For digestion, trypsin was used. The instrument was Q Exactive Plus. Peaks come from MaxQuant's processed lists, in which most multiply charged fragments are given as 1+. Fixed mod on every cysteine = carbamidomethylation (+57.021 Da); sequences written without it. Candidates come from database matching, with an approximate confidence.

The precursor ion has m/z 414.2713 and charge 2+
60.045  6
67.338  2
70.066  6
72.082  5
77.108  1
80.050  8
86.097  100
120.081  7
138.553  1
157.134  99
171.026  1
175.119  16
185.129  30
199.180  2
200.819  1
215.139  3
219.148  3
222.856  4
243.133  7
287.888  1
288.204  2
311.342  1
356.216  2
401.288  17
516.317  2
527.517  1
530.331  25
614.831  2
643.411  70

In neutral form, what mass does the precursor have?
M = (m/z − 1.00728) × 2 = 826.528 Da.

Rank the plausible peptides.
AILELLR (prob. 99%)

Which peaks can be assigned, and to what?
86.10 imm L/I | 157.13 a2 | 175.12 y1 | 185.13 b2 | 215.14 internal LE-28 | 243.13 internal LE | 288.20 y2 | 356.22 internal ILE | 401.29 y3 | 530.33 y4 | 643.41 y5

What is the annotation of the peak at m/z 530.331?
The signal at m/z 530.331 is annotated y4: the last 4 residues (ELLR), charge 1+.

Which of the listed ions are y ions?
y1, y2, y3, y4 and y5.

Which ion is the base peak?
That peak, m/z 86.097, is imm L/I: the immonium ion of leucine or isoleucine.

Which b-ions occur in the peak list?
b2.